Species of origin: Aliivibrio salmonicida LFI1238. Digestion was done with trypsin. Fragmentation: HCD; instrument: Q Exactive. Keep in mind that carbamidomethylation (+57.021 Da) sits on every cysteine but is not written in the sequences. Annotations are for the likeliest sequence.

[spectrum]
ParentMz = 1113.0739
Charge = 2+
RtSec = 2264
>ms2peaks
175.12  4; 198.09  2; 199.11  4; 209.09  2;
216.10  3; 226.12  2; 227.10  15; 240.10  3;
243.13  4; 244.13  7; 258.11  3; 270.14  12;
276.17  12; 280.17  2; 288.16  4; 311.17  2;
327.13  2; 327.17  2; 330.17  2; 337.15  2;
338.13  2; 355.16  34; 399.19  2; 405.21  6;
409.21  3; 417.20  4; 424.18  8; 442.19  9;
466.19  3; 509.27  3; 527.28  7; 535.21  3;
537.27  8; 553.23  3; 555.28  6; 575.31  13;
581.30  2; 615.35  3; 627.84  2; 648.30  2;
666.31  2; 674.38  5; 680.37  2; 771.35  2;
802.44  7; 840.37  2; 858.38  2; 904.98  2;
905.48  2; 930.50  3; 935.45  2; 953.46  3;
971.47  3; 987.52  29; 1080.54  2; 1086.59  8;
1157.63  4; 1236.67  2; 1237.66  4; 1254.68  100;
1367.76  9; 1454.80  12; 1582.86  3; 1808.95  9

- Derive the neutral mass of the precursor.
  2224.133 Da, where the mass equals 2 times (m/z − 1.00728).

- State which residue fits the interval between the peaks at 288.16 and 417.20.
  Here the gap is 129.04, a match for glutamate (E) with its residue mass of 129.04.

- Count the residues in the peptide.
  22 residues in total.

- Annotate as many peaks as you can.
  175.12 y1
276.17 y2
405.21 y3
575.31 y5
674.38 y6
802.44 y8
930.50 y9
987.52 y10
1086.59 y11
1157.63 y12
1254.68 y13
627.84 y13++
1367.76 y14
1454.80 y15
1582.86 y16
1808.95 y18
904.98 y18++
288.16 b3
417.20 b4
771.35 b7
858.38 b8
971.47 b9
1236.67 y13-H2O
1237.66 y13-NH3
270.14 b3-H2O
399.19 b4-H2O
840.37 b8-H2O
953.46 b9-H2O
198.09 internal QS-H2O
199.11 internal EP-CO
209.09 internal EP-H2O
216.10 internal QS
227.10 internal EP
240.10 internal EQ-H2O
243.13 internal IE
258.11 internal EQ
330.17 internal SIE
337.15 internal PEQ-H2O
355.16 internal PEQ
442.19 internal PEQS
555.28 internal PEQSL
905.48 y18++ M+1

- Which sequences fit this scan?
  SSIEPEQSLPAVGQGAVGIETR
Match confidence: 0.99
Next best: none

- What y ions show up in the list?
  y1, y2, y3, y5, y6, y8, y9, y10, y11, y12, y13, y14, y15, y16 and y18.